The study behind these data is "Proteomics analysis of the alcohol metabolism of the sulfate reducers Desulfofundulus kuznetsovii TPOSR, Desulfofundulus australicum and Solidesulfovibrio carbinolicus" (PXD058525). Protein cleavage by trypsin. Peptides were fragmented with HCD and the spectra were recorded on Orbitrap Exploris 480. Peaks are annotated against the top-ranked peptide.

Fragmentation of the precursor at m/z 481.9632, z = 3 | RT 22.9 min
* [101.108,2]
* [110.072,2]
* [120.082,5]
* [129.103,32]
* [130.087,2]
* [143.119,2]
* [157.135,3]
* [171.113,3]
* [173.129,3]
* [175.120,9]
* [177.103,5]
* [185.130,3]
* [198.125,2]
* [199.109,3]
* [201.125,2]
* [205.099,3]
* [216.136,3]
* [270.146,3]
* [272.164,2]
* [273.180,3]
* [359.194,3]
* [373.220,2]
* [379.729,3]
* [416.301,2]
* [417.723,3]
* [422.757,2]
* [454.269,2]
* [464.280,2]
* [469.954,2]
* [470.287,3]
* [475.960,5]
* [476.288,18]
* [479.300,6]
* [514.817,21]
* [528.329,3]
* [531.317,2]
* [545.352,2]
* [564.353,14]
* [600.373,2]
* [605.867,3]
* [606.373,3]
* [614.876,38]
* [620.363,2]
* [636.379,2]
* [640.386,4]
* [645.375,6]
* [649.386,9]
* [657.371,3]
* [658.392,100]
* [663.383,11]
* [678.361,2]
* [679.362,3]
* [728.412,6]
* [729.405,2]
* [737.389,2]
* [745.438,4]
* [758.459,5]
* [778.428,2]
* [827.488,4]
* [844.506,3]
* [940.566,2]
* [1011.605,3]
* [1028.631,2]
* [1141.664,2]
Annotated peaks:
175.120 → y1
545.352 → y4
273.180 → y4²⁺
745.438 → y6
373.220 → y6²⁺
844.506 → y7
422.757 → y7²⁺
479.300 → y8²⁺
1028.631 → y9
514.817 → y9²⁺
564.353 → y10²⁺
614.876 → y11²⁺
658.392 → y12²⁺
216.136 → b2
600.373 → b6
528.329 → y4-NH3
657.371 → y5-NH3
728.412 → y6-NH3
827.488 → y7-NH3
940.566 → y8-NH3
470.287 → y8-H2O²⁺
1011.605 → y9-NH3
605.867 → y11-H2O²⁺
649.386 → y12-H2O²⁺
198.125 → b2-H2O
199.109 → b2-NH3
101.108 → a1
475.960 → p-H2O³⁺
476.288 → p-NH3³⁺
143.119 → internal VA-CO
157.135 → internal AL-CO
171.113 → internal VA
173.129 → internal TV-CO
185.130 → internal AL
201.125 → internal TV
272.164 → internal TVA
359.194 → internal STVA
606.373 → y11-H2O²⁺ 13C
Proposed peptides:
* KSTVALVAETLRR (99%)
Formula: C62H114N20O19
Calculated mass: 1442.8569 Da
Precursor mass error: +7.5 ppm
From protein: ATP synthase subunit alpha (atpA, A0A4P6HP40)
Stretches of unproven order: A8-E9, T10-R12